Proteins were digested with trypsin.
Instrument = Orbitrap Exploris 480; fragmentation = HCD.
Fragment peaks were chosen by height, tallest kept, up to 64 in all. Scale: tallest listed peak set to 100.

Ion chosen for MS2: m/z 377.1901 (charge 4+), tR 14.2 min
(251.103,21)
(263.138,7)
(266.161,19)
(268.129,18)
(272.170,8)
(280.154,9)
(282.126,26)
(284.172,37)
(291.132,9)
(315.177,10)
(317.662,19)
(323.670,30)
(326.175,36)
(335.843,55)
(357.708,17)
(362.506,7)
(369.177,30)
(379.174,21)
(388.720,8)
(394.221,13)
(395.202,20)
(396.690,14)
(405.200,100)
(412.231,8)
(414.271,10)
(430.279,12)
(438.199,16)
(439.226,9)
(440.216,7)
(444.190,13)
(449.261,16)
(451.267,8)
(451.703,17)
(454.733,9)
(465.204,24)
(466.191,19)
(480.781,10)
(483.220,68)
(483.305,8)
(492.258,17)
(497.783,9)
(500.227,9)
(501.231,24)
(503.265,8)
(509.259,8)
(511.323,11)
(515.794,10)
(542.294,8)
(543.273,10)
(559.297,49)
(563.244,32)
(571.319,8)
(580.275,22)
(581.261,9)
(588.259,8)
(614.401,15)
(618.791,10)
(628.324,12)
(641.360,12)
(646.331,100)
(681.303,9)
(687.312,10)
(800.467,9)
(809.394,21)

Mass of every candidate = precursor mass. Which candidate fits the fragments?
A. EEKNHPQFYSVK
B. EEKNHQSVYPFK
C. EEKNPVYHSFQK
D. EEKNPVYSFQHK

EEKNPVYSFQHK, listed as D. The b and y ion matches total 3 for A, 3 for B, 8 for C and 12 for D.

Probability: 99%
Peak labels:
  251.103 internal-YS
  263.138 internal-VY
  266.161 y2-H2O
  280.154 y4 2+
  284.172 y2
  291.132 b5-NH3 2+
  323.670 y5 2+
  335.843 y8 3+
  369.177 b3-H2O
  394.221 y3-H2O
  395.202 y3-NH3
  396.690 y6-NH3 2+
  405.200 y6 2+
  412.231 y3
  454.733 y7 2+
  483.220 b4-H2O
  500.227 internal-SFQH
  501.231 b4
  503.265 y8 2+
  559.297 y4
  580.275 b5-H2O
  581.261 b5-NH3
  628.324 y5-H2O
  646.331 y5
  809.394 y6
Another precursor seems to contribute: ATKLPPPGEPLTKR, 4+, precursor 376.98. Ions: b4 414.271, b5 511.323, y5 614.401, y7 800.467